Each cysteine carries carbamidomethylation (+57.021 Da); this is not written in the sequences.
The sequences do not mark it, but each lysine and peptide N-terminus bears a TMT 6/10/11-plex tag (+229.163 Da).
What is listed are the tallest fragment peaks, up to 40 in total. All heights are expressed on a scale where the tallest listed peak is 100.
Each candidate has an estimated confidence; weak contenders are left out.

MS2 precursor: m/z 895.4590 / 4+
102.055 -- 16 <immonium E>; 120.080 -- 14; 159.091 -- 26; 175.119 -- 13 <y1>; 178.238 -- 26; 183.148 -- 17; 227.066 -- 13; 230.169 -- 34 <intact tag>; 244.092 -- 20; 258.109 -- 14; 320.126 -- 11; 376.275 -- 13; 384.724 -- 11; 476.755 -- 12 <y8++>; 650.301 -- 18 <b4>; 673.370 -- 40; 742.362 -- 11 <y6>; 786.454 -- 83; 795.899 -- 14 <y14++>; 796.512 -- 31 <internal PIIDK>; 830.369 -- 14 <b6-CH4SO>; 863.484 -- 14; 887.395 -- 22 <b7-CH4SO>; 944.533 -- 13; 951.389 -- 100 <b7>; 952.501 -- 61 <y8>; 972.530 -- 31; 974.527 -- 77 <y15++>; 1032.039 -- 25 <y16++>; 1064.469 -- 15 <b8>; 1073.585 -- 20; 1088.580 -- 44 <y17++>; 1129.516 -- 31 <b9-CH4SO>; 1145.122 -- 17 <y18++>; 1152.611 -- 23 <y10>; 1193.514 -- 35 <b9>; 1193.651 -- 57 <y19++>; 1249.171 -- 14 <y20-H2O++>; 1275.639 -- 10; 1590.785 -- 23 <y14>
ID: GM[Oxidation]TDEDGLEPIIDKPPEDSLPLEMLGHR
Confidence: 90%
Runners-up: n/a
Molecular formula: C149[13C]8H254N36[15N]2O52S2; Precursor error: +0.5 ppm; Explained intensity: 65%; Protein's organism: Felis catus; Precursor neutral mass: 3577.807 Da; Order taken from the database: G1-D4, E5-G7, P15-D18, S19-L20, P21-L22, E23-H27

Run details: The specimen is from Felis catus. Sample details: material: kidney cortex. Digestion enzyme: trypsin. The mass spectrometer used for acquisition was Orbitrap Fusion Lumos.